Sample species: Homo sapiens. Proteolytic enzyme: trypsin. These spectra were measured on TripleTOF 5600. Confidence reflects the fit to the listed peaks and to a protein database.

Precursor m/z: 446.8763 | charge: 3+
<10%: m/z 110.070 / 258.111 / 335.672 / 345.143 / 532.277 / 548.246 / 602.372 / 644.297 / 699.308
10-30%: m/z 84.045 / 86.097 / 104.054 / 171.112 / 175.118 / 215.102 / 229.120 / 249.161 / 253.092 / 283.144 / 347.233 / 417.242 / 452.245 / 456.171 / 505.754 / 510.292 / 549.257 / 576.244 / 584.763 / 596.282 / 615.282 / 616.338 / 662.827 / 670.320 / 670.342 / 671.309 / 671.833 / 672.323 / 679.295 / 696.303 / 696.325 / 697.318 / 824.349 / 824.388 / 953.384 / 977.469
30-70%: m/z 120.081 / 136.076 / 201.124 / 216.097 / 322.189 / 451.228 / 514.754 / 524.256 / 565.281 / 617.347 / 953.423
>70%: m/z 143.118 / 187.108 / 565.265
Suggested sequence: GISQEQMNEFR
Certainty: 0.99
Also possible: n/a
Modified residues: none | Formula: C55H87N17O20S | Theoretical neutral mass: 1337.6034 Da | Mass error: +2.7 ppm | Share of listed intensity explained: 37% | Cleavages seen: 8 of 10 | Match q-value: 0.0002 | From protein: Alpha-actinin-1 (ACTN1, P12814) | Residues: 742-752 | Order not shown by the fragments: G1-I2, S3-Q4
Fragment assignments:
* 84.045 = imm E-H2O
* 86.097 = imm L/I
* 104.054 = imm M
* 120.081 = imm F
* 143.118 = a2
* 171.112 = b2
* 175.118 = y1
* 283.144 = y4 2+
* 322.189 = y2
* 345.143 = int(SQE)
* 451.228 = y3
* 548.246 = y4-NH3
* 565.281 = y4
* 576.244 = y9-NH3 2+
* 584.763 = y9 2+
* 679.295 = y5-NH3
* 696.303 = y5
* 824.388 = y6
* 953.423 = y7